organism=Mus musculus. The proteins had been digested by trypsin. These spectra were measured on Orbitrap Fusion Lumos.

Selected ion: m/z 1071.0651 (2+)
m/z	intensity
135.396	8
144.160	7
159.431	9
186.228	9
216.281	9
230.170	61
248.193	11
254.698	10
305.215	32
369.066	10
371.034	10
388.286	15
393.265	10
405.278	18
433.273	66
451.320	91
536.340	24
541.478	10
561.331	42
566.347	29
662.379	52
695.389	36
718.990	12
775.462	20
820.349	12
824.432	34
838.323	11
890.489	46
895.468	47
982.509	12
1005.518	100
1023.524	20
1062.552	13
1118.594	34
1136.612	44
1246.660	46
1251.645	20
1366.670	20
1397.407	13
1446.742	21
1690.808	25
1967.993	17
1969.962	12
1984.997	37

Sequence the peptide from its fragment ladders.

From precursor m/z 1071.0651 and charge 2+, the neutral mass comes to 2140.116 Da.

y ions read from the C-terminal end; the starting point is water plus a proton (19.018):
y1 451.320: +432.302 = K(+304.21)
y2 566.347: +115.027 = D
y3 695.389: +129.042 = E
y4 824.432: +129.043 = E
y5 895.468: +71.036 = A
y6 1023.524: +128.056 = Q
y7 1136.612: +113.088 = L/I
y8 1251.645: +115.033 = D
y9 1366.670: +115.025 = D
Interval from the last y ion to the full peptide (MH+): 774.45 = a gap, not read here

b series, N-terminal residue first, counted from a proton (1.007):
b1 433.273: +432.266 = Q with the terminal +304.21
b2 561.331: +128.058 = Q
b3 662.379: +101.048 = T
b4 775.462: +113.083 = L/I
b5 890.489: +115.027 = D
b6 1005.518: +115.029 = D
b7 1118.594: +113.076 = L/I
b8 1246.660: +128.066 = Q
b10 1446.742: +200.082 = possibly A + E (order not shown)
b12 1690.808: +244.066 = possibly D + E (order not shown)
Remaining mass between the last b ion and MH+ - H2O: 432.30 = K(+304.21)

The match is [+304.2071]-QQTLDDLQAEEDK[+304.2071] (calculated mass 2140.114 Da). Note that the steps do not separate L from I.

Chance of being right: 0.99
Peak labels:
intact tag 305.215
a1 405.278
b1 433.273
y1 451.320
b2 561.331
y2 566.347
b3 662.379
y3 695.389
b4 775.462
y4 824.432
b5 890.489
y5 895.468
b6 1005.518
y6 1023.524
precursor-NH3²⁺ 1062.552
b7 1118.594
y7 1136.612
b8 1246.660
y8 1251.645
y9 1366.670
b10 1446.742
b12 1690.808